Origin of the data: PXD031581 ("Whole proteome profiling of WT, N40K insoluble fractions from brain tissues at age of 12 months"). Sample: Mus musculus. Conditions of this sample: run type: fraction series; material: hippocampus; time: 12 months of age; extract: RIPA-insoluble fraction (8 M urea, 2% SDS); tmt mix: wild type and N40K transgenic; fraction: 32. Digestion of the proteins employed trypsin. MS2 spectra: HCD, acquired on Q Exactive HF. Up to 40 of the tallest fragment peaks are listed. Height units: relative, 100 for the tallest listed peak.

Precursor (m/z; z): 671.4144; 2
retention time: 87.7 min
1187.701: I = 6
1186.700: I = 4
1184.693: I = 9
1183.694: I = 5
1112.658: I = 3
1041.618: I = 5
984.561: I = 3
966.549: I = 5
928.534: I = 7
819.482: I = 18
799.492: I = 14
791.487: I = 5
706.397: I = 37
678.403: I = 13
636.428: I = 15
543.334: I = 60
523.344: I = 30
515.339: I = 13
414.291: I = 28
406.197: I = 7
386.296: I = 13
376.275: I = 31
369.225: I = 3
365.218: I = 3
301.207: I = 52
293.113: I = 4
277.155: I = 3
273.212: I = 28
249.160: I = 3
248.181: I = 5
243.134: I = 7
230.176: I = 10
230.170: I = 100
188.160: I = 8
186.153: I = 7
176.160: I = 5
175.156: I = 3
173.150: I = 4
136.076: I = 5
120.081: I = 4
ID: [TMT6plex]-ALEYIFK[TMT6plex], 0.50 / [TMT6plex]-ALEYLFK[TMT6plex], 0.50
Peak annotations for the leading candidate: 120.081 is imm. F, 136.076 is imm. Y, 230.170 is cleaved tag, 243.134 is internal LE, 249.160 is internal YI-CO, 273.212 is a1, 277.155 is internal YI, 293.113 is internal EY, 301.207 is b1, 376.275 is y1, 386.296 is a2, 406.197 is internal LEY, 414.291 is b2, 515.339 is a3, 523.344 is y2, 543.334 is b3, 636.428 is y3, 678.403 is a4, 706.397 is b4, 791.487 is a5, 799.492 is y4, 819.482 is b5, 928.534 is y5, 966.549 is b6, 1041.618 is y6